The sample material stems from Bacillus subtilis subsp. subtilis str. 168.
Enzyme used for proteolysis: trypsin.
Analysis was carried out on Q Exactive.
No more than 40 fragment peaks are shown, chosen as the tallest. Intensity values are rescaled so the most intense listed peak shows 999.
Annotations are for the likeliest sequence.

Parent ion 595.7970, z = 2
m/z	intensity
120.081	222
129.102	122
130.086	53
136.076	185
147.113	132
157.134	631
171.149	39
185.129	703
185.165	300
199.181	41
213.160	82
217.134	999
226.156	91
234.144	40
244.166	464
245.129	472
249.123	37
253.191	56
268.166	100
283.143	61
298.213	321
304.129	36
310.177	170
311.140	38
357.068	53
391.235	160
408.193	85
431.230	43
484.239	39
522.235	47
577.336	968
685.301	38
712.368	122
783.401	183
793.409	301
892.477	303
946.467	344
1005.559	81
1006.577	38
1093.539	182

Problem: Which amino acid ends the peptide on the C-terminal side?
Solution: K (lysine).

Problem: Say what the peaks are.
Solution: 147.11 -> y1; 244.17 -> y2; 391.24 -> y3; 712.37 -> y6; 783.40 -> y7; 946.47 -> y8; 1093.54 -> y9; 245.13 -> b2; 408.19 -> b3; 129.10 -> y1-H2O; 130.09 -> y1-NH3; 226.16 -> y2-H2O; 217.13 -> a2; 283.14 -> int FY-CO; 311.14 -> int FY; 120.08 -> imm(F); 136.08 -> imm(Y)

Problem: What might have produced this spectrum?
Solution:
#1 PFYAGTYFPK: confident, 99%

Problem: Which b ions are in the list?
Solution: b2 and b3.

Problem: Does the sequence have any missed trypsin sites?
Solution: No missed sites.